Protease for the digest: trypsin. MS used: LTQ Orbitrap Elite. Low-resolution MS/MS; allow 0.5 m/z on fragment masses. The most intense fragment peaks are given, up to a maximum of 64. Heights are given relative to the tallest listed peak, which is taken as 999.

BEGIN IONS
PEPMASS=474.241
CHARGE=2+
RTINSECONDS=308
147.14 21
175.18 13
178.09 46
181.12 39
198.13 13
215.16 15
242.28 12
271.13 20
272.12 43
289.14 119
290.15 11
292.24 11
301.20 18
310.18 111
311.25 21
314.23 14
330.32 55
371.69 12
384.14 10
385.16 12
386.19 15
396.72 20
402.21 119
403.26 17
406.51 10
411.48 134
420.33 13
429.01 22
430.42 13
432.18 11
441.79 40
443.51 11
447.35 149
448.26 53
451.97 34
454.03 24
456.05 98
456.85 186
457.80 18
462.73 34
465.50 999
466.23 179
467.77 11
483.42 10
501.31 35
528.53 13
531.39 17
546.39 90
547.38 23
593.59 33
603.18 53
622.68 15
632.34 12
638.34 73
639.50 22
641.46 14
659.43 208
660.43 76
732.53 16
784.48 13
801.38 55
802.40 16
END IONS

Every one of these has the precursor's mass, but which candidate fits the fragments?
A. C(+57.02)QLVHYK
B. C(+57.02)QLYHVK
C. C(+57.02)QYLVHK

Option A: C(+57.02)QLVHYK.

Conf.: 99%
Interpreted peaks: 147.14 (y1) | 271.13 (b2-H2O) | 272.12 (b2-NH3) | 289.14 (b2) | 310.18 (y2) | 330.32 (y5²⁺) | 402.21 (b3) | 403.26 (b3 iso1) | 447.35 (y3) | 448.26 (y3 iso1) | 465.50 (precursor-H2O²⁺) | 466.23 (precursor-NH3²⁺) | 501.31 (b4) | 546.39 (y4) | 547.38 (y4 iso1) | 638.34 (b5) | 639.50 (b5 iso1) | 659.43 (y5) | 660.43 (y5 iso1) | 801.38 (b6) | 802.40 (b6 iso1)